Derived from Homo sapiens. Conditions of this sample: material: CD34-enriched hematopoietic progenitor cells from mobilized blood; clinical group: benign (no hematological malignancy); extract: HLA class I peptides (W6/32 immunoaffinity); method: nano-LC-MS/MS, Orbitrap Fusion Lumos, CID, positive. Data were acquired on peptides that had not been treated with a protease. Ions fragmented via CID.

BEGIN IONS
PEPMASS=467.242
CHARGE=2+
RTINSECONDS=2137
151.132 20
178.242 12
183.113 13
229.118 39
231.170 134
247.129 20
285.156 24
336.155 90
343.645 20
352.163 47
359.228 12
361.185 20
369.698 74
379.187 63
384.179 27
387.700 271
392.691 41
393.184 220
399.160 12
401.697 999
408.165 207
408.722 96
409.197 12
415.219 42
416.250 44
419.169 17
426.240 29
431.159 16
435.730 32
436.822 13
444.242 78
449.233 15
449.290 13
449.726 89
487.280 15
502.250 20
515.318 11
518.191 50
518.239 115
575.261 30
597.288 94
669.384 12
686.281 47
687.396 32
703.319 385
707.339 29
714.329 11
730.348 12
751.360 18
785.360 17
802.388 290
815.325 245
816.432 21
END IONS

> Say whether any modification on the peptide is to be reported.
Yes - oxidation on M3.

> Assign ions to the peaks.
231.170 -> y2, 285.156 -> internal VGQ, 352.163 -> b6++, 359.228 -> y3, 392.691 -> b7-H2O++, 393.184 -> b7-NH3++, 401.697 -> b7++, 416.250 -> y4, 419.169 -> b3, 515.318 -> y5, 518.239 -> b4, 575.261 -> b5, 703.319 -> b6, 785.360 -> b7-NH3, 802.388 -> b7

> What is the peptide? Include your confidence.
1) DRM(+15.99)VGQVL, 0.90

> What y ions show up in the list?
y2, y3, y4 and y5.

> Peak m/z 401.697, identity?
That's b7++ at m/z 401.697, in other words the first 7 residues (DRMVGQV), charge 2+.

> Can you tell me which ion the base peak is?
The ion b7++ gives the peak at m/z 401.697; it corresponds to the first 7 residues (DRMVGQV), charge 2+.

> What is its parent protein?
Eukaryotic translation initiation factor 2 subunit 3 (EIF2S3, P41091), residues 351 to 358.